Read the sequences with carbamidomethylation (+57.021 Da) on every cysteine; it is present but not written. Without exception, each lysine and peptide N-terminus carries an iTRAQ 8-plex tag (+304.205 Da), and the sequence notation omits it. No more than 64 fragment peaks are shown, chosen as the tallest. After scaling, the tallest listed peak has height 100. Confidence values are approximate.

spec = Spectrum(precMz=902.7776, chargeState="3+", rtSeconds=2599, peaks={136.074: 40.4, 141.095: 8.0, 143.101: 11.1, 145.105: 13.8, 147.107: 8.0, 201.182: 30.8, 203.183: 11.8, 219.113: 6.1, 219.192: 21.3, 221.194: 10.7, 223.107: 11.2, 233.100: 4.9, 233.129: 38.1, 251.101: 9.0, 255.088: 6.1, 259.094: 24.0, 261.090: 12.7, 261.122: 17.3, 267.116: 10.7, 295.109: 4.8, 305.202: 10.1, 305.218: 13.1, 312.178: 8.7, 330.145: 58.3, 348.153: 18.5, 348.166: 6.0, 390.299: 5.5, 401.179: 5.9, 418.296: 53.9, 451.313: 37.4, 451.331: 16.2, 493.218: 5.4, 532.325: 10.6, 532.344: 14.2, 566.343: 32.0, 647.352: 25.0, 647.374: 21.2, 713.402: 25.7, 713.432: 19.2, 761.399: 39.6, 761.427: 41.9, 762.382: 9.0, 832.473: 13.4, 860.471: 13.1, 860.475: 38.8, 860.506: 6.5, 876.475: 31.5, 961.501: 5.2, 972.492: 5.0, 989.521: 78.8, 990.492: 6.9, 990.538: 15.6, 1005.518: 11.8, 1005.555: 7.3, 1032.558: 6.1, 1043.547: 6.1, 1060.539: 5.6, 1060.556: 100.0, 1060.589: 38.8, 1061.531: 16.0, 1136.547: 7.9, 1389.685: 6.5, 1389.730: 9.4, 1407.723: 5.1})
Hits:
1) INDNVEAPYSYMEYFDK (prob. 0.99)
PTMs: only the fixed ones | Cleavages seen: 14 of 16 | Protein match: Bet v I/Major latex protein domain-containing protein (Ahy_A08g040489, A0A445BZQ8) | Residues: 125-141 | Protein's organism: Arachis hypogaea | Neutral mass: 2705.311 Da | Stretches of unproven order: P8-S10
Fragment matches:
1060.556 b(7)
989.521 b(6)
330.145 internal PYS-H2O
418.296 b(1)
136.074 Imm-Y
761.399 b(4)
860.475 b(5)
233.129 internal PY-CO
451.313 y(1)
566.343 y(2)
876.475 y(4)
713.402 y(3)
647.374 b(3)
348.153 internal PYS
261.122 internal PY
532.344 b(2)
261.090 internal ME
1005.518 y(5)
223.107 internal YS-CO
267.116 internal YM-CO
251.101 internal YS
1136.547 y(6)
1389.685 b(10)-H2O
1043.547 b(7)-NH3
1032.558 a(7)
390.299 a(1)
1407.723 b(10)
972.492 b(6)-NH3
295.109 internal YM

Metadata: Source organism: Arachis hypogaea. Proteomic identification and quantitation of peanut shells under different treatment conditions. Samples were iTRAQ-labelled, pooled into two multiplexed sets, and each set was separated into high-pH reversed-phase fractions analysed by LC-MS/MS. Sample details: run type: fraction series; material: shell; extract: high-pH reversed-phase peptide fraction; itraq channels: mixed treatment conditions. Enzymatic digestion was performed using trypsin. The data come from TripleTOF 5600.